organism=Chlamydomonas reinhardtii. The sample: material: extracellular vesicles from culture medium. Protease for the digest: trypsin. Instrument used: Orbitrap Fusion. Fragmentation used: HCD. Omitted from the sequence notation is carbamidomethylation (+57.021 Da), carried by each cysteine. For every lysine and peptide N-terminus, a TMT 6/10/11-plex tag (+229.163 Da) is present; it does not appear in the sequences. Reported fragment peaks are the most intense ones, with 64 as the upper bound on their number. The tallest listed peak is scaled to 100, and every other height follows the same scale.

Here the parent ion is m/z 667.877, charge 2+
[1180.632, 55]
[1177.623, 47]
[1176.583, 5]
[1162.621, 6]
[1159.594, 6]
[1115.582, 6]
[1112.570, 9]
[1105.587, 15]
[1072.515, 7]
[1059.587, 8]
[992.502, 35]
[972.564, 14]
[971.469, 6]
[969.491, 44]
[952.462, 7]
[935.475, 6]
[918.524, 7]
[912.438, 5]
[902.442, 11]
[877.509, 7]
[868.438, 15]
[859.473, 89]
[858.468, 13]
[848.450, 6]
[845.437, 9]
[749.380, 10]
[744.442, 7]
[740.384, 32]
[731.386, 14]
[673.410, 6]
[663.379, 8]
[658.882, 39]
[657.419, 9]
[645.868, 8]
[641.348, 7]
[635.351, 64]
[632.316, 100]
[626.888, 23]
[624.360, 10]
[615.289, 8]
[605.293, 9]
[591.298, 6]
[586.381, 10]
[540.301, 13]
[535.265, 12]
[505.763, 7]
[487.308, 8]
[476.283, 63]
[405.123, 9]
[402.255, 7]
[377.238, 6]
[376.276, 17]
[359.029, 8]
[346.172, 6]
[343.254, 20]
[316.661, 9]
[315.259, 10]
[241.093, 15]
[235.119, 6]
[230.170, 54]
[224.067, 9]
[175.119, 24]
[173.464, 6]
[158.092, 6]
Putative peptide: LGSVSADISTR 99%
PTMs: only the fixed ones | Chemical formula: C53[13C]4H100N15[15N]O20 | Monoisotopic mass: 1333.7404 Da | Explained intensity: 37% | Backbone bonds with an ion: 10 of 10 | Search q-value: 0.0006 | Source protein: UspA domain-containing protein (CHLRE_03g211521v5, A0A2K3DZW6) | Protein positions: 288-298
What each peak is:
158.092  y1-NH3
175.119  y1
230.170  tag ion
315.259  a1
343.254  b1
346.172  y3-NH3
476.283  y4
487.308  b3
586.381  b4
658.882  precursor-H2O(2+)
673.410  b5
744.442  b6
749.380  y7
848.450  y8
859.473  b7
935.475  y9
972.564  b8
992.502  y10
1059.587  b9